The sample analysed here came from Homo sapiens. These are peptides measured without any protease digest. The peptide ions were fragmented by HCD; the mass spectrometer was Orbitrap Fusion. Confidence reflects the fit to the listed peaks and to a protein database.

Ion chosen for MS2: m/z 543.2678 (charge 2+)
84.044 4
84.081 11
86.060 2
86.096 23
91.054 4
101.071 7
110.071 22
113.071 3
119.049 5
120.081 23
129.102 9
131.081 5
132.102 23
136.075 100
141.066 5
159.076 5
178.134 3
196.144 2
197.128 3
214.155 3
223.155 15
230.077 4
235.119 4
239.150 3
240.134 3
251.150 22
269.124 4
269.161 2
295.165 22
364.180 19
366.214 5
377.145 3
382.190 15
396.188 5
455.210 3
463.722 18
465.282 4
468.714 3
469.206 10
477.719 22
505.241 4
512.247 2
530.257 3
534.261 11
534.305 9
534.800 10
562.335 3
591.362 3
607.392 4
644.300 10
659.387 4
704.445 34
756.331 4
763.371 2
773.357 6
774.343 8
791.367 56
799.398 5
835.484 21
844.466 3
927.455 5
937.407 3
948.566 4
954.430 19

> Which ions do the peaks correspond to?
84.044 is immonium Q-17; 84.081 is immonium K-17; 86.096 is immonium L/I; 101.071 is immonium Q; 120.081 is immonium F; 131.081 is a2; 132.102 is y1; 136.075 is immonium Y; 141.066 is b2-18; 159.076 is b2; 230.077 is DN internal; 269.124 is b3-18; 295.165 is y2; 377.145 is DNF internal; 396.188 is b7^2; 468.714 is b8-18^2; 469.206 is b8-17^2; 477.719 is b8^2; 505.241 is KDNF internal; 512.247 is b5-18; 530.257 is b5; 534.261 is precursor-18^2; 644.300 is b6; 763.371 is a7; 773.357 is b7-18; 774.343 is b7-17; 791.367 is b7; 799.398 is y6; 927.455 is y7; 937.407 is b8-17; 954.430 is b8

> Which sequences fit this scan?
GTQKDNFYL [secure, 99%]

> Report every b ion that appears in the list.
b2, b5, b6, b7 and b8.

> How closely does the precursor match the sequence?
Expected m/z 543.2667; deviation +2.0 ppm.